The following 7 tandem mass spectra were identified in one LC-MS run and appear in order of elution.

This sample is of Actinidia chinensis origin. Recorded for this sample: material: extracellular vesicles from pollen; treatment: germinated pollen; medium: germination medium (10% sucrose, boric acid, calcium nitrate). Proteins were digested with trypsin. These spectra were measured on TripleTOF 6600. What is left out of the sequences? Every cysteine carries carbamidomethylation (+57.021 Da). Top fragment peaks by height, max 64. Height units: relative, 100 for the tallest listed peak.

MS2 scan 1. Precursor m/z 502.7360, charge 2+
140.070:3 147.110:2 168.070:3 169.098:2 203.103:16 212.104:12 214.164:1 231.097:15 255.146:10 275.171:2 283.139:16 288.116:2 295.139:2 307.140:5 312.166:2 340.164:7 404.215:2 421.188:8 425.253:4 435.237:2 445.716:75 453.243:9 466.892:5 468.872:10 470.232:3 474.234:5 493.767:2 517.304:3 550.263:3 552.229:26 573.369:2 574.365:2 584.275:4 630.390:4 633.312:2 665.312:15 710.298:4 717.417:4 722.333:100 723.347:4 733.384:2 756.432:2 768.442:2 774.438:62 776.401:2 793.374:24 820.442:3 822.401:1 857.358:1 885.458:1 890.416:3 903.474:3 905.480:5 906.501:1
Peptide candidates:
1) GGPAGIMNCK: 99%
Calculated monoisotopic mass: 1003.4579 Da
Mass error: -0.5 ppm
Order taken from the database: none
Interpreted peaks: y1+ = 147.11, PA internal = 169.10, b3+ = 212.10, a4+ = 255.15, b4+ = 283.14, y2+ = 307.14, a5+ = 312.17, b5+ = 340.16, y3+ = 421.19, a6+ = 425.25, b6-H2O+ = 435.24, y8++ = 445.72, b6+ = 453.24, y9++ = 474.23, y4+ = 552.23, b7+ = 584.28, y5+ = 665.31, y6+ = 722.33, y7+ = 793.37, y8+ = 890.42

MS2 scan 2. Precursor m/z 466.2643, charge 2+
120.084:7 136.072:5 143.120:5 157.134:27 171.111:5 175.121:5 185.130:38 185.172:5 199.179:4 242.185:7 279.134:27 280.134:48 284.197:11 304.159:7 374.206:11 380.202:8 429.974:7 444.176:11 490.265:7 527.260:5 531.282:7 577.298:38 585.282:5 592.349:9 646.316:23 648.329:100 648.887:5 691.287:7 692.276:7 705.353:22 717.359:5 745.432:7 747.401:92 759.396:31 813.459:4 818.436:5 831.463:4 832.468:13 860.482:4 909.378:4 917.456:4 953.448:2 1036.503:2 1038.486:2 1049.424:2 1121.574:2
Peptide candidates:
1) ALVASVSER: 99%
Calculated monoisotopic mass: 930.5134 Da
Mass error: +0.6 ppm
Order taken from the database: V6-S7
Interpreted peaks: a2+ = 157.13, y1+ = 175.12, b2+ = 185.13, b3+ = 284.20, y2+ = 304.16, y7++ = 374.21, y4+ = 490.27, y5+ = 577.30, y6+ = 648.33, y7+ = 747.40, y8+ = 860.48

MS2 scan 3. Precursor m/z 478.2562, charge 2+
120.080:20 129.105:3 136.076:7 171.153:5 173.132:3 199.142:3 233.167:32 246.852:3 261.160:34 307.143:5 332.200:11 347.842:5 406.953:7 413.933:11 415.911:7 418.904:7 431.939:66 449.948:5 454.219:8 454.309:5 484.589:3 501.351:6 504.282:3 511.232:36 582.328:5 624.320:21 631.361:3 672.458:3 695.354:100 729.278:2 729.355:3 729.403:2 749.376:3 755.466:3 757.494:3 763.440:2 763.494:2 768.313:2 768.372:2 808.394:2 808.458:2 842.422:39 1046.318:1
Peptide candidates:
1) IFALGFCK: 99%
Calculated monoisotopic mass: 954.4997 Da
Mass error: -1.9 ppm
Order taken from the database: C7-K8
Interpreted peaks: Imm-F = 120.08, a2+ = 233.17, b2+ = 261.16, y2+ = 307.14, b3+ = 332.20, y3+ = 454.22, y4+ = 511.23, y5+ = 624.32, b6-H2O+ = 631.36, y6+ = 695.35, y7+ = 842.42

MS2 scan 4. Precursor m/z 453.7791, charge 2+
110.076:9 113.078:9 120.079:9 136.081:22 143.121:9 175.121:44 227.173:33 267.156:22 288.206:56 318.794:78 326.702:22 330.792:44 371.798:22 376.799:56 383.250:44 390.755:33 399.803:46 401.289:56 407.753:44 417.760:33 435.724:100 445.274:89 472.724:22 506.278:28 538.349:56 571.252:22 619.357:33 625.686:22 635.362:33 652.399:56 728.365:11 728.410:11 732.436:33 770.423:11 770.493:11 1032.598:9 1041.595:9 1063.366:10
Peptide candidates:
1) [Acetyl]-VINHLLR: 99%
Calculated monoisotopic mass: 905.5447 Da
Mass error: -1.1 ppm
Order taken from the database: none
Interpreted peaks: y1+ = 175.12, a2+ = 227.17, y2+ = 288.21, y5++ = 326.70, y6++ = 383.25, y3+ = 401.29, precursor-NH3++ = 445.27, b4+ = 506.28, y4+ = 538.35, b5+ = 619.36, y5-NH3+ = 635.36, y5+ = 652.40, b6+ = 732.44

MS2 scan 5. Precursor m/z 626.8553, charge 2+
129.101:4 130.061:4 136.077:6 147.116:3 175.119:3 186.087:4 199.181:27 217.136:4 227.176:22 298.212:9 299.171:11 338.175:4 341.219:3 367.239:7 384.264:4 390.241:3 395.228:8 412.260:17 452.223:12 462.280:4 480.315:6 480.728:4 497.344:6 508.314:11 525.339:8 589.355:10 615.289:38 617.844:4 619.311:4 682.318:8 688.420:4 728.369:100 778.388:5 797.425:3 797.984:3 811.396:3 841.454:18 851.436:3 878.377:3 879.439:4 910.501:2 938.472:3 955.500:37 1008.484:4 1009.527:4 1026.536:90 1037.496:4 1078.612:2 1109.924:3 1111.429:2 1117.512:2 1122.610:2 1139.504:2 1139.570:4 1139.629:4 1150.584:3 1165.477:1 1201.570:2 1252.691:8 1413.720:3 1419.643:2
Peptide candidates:
1) LLANILYNYR: 99%
Calculated monoisotopic mass: 1251.6976 Da
Mass error: -1.2 ppm
Order taken from the database: N8-Y9
Interpreted peaks: Imm-Y = 136.08, y1+ = 175.12, AN internal = 186.09, a2+ = 199.18, b2+ = 227.18, b3+ = 298.21, LAN internal = 299.17, NIL internal = 341.22, ILY internal = 390.24, b4-NH3+ = 395.23, b4+ = 412.26, y3+ = 452.22, a5+ = 497.34, b5-NH3+ = 508.31, b5+ = 525.34, y4+ = 615.29, precursor-H2O++ = 617.84, y5+ = 728.37, y6+ = 841.45, y7-NH3+ = 938.47, y7+ = 955.50, y8+ = 1026.54, y9+ = 1139.63

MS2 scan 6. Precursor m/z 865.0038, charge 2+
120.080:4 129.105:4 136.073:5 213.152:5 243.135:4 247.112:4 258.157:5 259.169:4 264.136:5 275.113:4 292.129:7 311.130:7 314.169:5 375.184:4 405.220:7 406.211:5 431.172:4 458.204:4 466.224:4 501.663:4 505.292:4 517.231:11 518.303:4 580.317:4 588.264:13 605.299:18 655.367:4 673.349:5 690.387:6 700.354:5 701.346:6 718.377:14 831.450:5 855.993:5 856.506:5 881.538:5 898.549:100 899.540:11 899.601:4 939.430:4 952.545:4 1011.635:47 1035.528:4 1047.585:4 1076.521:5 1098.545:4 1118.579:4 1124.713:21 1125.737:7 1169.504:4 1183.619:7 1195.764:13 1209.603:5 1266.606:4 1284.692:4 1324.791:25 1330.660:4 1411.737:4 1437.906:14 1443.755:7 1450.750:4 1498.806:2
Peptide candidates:
1) QYLEAIIPPFVAVLR: 90%
Calculated monoisotopic mass: 1727.9974 Da
Mass error: -2.5 ppm
Order taken from the database: Q1-Y2, P8-R15
Interpreted peaks: Imm-F = 120.08, Imm-Y = 136.07, LE internal = 243.14, a2+ = 264.14, b2+ = 292.13, LEA internal = 314.17, b3+ = 405.22, b4-NH3+ = 517.23, b5-NH3+ = 588.26, b5+ = 605.30, a6+ = 690.39, b6-H2O+ = 700.35, b6-NH3+ = 701.35, b6+ = 718.38, b7+ = 831.45, precursor-H2O++ = 855.99, precursor-NH3++ = 856.51, y8-NH3+ = 881.54, y8+ = 898.55, y9+ = 1011.64, y10+ = 1124.71, y11+ = 1195.76, y12+ = 1324.79, y13+ = 1437.91

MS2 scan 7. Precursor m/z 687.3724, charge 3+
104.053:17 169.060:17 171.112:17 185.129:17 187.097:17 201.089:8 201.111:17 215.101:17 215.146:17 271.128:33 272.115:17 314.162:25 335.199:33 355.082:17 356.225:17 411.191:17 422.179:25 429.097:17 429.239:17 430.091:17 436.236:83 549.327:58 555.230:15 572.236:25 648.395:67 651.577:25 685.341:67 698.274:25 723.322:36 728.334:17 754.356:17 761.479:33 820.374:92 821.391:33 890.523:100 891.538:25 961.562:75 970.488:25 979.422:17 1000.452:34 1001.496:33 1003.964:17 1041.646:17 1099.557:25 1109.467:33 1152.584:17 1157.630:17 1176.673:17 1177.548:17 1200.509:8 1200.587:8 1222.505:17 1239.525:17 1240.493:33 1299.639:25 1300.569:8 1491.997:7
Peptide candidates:
1) IEAEELSLDVAELVITSTK: 90%
Calculated monoisotopic mass: 2059.0936 Da
Mass error: +0.8 ppm
Order taken from the database: I1-L6, S7-V10, I15-K19
Interpreted peaks: LSLD internal = 429.24, y5+ = 549.33, y6+ = 648.40, b6+ = 685.34, y7+ = 761.48, y8+ = 890.52, y9+ = 961.56, b10+ = 1099.56, b11-H2O+ = 1152.58, b12+ = 1299.64